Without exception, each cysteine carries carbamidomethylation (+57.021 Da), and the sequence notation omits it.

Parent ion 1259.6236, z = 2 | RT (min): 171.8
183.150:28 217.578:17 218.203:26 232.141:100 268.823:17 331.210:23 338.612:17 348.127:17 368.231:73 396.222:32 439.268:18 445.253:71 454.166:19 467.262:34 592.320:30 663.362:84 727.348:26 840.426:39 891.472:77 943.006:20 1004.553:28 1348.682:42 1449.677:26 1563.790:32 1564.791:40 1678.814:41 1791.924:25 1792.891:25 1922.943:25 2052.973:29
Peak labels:
232.141 y2 +GR
331.210 y3 +V
445.253 y4 +N
592.320 y5 +F
663.362 y6 +A
891.472 y8 +LD
1004.553 y9 +I
1348.682 y12 +SQE
1563.790 y14 +NT
1678.814 y15 +D
1922.943 y17 +ML
396.222 b5
467.262 b6 +A
727.348 b8 +EM
840.426 b9 +L
368.231 a5
439.268 a6
1564.791 y14 iso1
Interpretation: AGGPIAEMLDNTSQEILDAFNVGR
Reliability: 0.99
Also possible: n/a
Modified residues: none; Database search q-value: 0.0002; Organism: Nematostella vectensis; Precursor neutral mass: 2517.233 Da

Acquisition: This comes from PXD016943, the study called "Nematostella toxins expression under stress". The biological material was derived from Nematostella vectensis. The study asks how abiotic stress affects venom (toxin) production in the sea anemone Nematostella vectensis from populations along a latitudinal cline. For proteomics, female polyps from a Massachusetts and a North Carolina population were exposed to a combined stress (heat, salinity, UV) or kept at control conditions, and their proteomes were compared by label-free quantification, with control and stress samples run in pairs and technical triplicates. Sample conditions: material: whole polyps (3 females pooled); strain: North Carolina population; treatment: control (20 °C, normal conditions). Protein cleavage by trypsin. Fragmentation was carried out by HCD, with Q Exactive as the instrument.